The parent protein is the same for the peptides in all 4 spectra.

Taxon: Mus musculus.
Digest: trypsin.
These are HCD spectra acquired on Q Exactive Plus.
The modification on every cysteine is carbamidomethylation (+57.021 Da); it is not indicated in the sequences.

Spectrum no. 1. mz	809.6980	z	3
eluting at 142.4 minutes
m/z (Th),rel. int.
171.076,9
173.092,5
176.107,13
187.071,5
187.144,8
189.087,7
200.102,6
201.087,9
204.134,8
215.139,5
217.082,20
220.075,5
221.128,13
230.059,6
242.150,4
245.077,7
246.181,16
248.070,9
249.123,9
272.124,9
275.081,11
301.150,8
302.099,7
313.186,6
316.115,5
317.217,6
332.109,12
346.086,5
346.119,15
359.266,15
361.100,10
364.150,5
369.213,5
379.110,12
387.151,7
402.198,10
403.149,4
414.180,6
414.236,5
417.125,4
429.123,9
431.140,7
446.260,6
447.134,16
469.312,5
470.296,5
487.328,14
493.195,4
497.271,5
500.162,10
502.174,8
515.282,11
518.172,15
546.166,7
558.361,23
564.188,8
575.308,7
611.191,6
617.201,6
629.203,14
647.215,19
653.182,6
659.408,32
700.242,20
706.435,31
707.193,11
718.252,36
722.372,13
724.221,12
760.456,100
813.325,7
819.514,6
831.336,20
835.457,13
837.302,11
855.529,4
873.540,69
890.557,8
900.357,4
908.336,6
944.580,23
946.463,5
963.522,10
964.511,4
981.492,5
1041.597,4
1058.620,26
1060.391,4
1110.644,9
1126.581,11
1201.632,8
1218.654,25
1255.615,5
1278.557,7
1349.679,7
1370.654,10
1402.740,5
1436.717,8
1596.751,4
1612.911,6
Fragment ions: 246.181 is y(2)+, 359.266 is y(3)+, 487.328 is y(4)+, 558.361 is y(5)+, 659.408 is y(6)+, 760.456 is y(7)+, 873.540 is y(8)+, 944.580 is y(9)+, 1058.620 is y(10)+, 1218.654 is y(11)+, 1349.679 is y(12)+, 1436.717 is y(13)+, 1596.751 is y(14)+, 217.082 is b(2)+, 332.109 is b(3)+, 447.134 is b(4)+, 518.172 is b(5)+, 647.215 is b(6)+, 718.252 is b(7)+, 831.336 is b(8)+, 469.312 is y(4)-H2O+, 470.296 is y(4)-NH3+, 855.529 is y(8)-H2O+, 1041.597 is y(10)-NH3+, 1201.632 is y(11)-NH3+, 946.463 is y(17)-H2O++, 429.123 is b(4)-H2O+, 500.162 is b(5)-H2O+, 629.203 is b(6)-H2O+, 700.242 is b(7)-H2O+, 813.325 is b(8)-H2O+, 1060.391 is b(10)-H2O+, 189.087 is a(2)+, 173.092 is internal TA, 187.071 is internal DA, 187.144 is internal LT-CO, 200.102 is internal AQ, 201.087 is internal AE, 215.139 is internal LT, 220.075 is internal CS-CO, 230.059 is internal CS-H2O, 242.150 is internal QI, 248.070 is internal CS, 272.124 is internal AEA, 275.081 is internal CN, 301.150 is internal TAQ, 302.099 is internal DDA, 313.186 is internal AQI, 316.115 is internal DAE, 346.086 is internal DDD, 346.119 is internal CNA, 361.100 is internal CSM-H2O, 379.110 is internal CSM, 387.151 is internal DAEA, 402.198 is internal TTAQ, 414.236 is internal TAQI, 417.125 is internal DDDA, 431.140 is internal DDAE
Candidate: TDDDAEAICSMCNALTTAQIVK
ID confidence: 99%

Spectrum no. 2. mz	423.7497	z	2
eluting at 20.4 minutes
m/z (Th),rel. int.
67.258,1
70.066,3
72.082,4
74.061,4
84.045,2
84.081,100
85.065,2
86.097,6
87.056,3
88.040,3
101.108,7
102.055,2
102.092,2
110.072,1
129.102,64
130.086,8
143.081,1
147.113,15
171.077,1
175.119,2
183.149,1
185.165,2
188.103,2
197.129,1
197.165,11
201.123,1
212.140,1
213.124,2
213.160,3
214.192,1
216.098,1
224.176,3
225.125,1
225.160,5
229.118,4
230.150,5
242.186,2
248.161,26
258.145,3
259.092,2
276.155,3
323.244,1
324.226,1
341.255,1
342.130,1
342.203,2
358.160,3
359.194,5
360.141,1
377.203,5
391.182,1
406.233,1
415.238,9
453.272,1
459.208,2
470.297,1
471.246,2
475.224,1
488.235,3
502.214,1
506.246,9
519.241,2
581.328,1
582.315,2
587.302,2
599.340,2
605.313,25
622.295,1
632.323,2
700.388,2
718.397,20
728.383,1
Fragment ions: 147.113 is y(1)+, 248.161 is y(2)+, 377.203 is y(3)+, 506.246 is y(4)+, 605.313 is y(5)+, 718.397 is y(6)+, 242.186 is b(2)+, 341.255 is b(3)+, 470.297 is b(4)+, 599.340 is b(5)+, 700.388 is b(6)+, 129.102 is y(1)-H2O+, 130.086 is y(1)-NH3+, 230.150 is y(2)-H2O+, 359.194 is y(3)-H2O+, 488.235 is y(4)-H2O+, 587.302 is y(5)-H2O+, 224.176 is b(2)-H2O+, 225.160 is b(2)-NH3+, 323.244 is b(3)-H2O+, 324.226 is b(3)-NH3+, 453.272 is b(4)-NH3+, 581.328 is b(5)-H2O+, 582.315 is b(5)-NH3+, 101.108 is a(1)+, 214.192 is a(2)+, 415.238 is p-NH3++, 185.165 is internal LV-CO, 201.123 is internal VE-CO, 213.160 is internal LV, 229.118 is internal VE, 259.092 is internal EE, 342.130 is internal EET-H2O, 342.203 is internal LVE, 358.160 is internal VEE, 360.141 is internal EET, 459.208 is internal VEET, 471.246 is internal LVEE, 72.082 is Imm-V, 74.061 is Imm-T, 84.045 is Imm-E-H2O, 84.081 is Imm-K-NH3, 86.097 is Imm-L/I, 102.055 is Imm-E
Candidate: KLVEETK
ID confidence: 99%

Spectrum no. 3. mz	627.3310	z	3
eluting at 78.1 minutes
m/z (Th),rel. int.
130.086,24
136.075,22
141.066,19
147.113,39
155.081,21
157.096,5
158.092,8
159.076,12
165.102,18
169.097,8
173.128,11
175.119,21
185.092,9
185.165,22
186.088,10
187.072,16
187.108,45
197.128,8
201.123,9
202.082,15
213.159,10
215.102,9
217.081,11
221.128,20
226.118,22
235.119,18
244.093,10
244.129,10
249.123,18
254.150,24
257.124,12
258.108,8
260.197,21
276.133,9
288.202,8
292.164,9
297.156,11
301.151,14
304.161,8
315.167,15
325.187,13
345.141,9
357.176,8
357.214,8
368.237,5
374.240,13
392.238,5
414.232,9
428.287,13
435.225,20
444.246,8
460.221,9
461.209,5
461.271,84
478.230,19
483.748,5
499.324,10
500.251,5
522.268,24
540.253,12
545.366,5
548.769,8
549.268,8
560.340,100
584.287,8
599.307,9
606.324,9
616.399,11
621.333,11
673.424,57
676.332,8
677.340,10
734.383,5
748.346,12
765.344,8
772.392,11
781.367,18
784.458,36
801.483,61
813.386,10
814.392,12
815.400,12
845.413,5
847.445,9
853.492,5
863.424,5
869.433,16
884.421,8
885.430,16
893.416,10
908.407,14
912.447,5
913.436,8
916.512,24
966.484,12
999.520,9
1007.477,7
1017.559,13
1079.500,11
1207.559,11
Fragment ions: 147.113 is y(1)+, 260.197 is y(2)+, 374.240 is y(3)+, 461.271 is y(4)+, 560.340 is y(5)+, 673.424 is y(6)+, 801.483 is y(7)+, 916.512 is y(8)+, 1017.559 is y(9)+, 187.072 is b(2)+, 315.167 is b(3)+, 478.230 is b(4)+, 606.324 is b(5)+, 734.383 is b(6)+, 863.424 is b(7)+, 1079.500 is b(9)+, 540.253 is b(9)++, 1207.559 is b(10)+, 130.086 is y(1)-NH3+, 357.214 is y(3)-NH3+, 444.246 is y(4)-NH3+, 784.458 is y(7)-NH3+, 392.238 is y(7)-H2O++, 297.156 is b(3)-H2O+, 460.221 is b(4)-H2O+, 845.413 is b(7)-H2O+, 159.076 is a(2)+, 169.097 is internal VS-H2O, 185.165 is internal LV-CO, 187.108 is internal VS, 202.082 is internal SN, 213.159 is internal LV, 217.081 is internal TD, 244.093 is internal DQ, 244.129 is internal DK, 258.108 is internal QE, 292.164 is internal KY, 301.151 is internal VSN, 345.141 is internal TDQ, 357.176 is internal DQL, 414.232 is internal LVSN, 549.268 is internal YKQE, 136.075 is Imm-Y
Candidate: ADKYKQETDQLVSNLK
ID confidence: 99%

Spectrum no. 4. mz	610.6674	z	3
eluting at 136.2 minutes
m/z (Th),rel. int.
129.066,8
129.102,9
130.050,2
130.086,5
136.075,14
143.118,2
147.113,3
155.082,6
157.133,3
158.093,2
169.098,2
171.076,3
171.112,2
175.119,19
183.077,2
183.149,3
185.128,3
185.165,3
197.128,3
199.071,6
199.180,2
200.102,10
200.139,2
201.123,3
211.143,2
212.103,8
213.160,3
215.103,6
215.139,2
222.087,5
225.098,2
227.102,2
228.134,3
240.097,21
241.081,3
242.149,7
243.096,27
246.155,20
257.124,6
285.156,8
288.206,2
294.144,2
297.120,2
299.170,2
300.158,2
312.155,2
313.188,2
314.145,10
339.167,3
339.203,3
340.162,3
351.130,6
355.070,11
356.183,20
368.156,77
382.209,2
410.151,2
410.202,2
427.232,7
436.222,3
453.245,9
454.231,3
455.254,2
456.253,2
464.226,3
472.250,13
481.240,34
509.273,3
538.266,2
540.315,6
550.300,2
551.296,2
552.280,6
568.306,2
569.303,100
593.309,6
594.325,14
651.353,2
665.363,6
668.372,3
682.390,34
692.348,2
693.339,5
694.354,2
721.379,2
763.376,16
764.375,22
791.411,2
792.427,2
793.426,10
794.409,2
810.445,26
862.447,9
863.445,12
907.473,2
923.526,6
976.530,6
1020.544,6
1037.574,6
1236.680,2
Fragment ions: 175.119 is y(1)+, 246.155 is y(2)+, 472.250 is y(4)+, 569.303 is y(5)+, 285.156 is y(5)++, 682.390 is y(6)+, 810.445 is y(7)+, 923.526 is y(8)+, 1037.574 is y(9)+, 1236.680 is y(11)+, 240.097 is b(2)+, 368.156 is b(3)+, 481.240 is b(4)+, 594.325 is b(5)+, 665.363 is b(6)+, 793.426 is b(7)+, 1020.544 is b(9)+, 158.093 is y(1)-NH3+, 551.296 is y(5)-H2O+, 552.280 is y(5)-NH3+, 792.427 is y(7)-H2O+, 222.087 is b(2)-H2O+, 351.130 is b(3)-NH3+, 212.103 is a(2)+, 340.162 is a(3)+, 453.245 is a(4)+, 157.133 is internal LA-CO, 183.149 is internal LP-CO, 185.128 is internal LA, 200.102 is internal AQ, 200.139 is internal NL-CO, 211.143 is internal LP, 227.102 is internal PE, 228.134 is internal NL, 242.149 is internal QL, 257.124 is internal QQ, 313.188 is internal LAQ, 314.145 is internal AQN, 339.203 is internal QLP, 427.232 is internal LAQN
Candidate: (-17.03)-QQQLLAQNLQLPPEAR
ID confidence: 99%

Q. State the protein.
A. Unconventional myosin-Va (Myo5a, Q99104).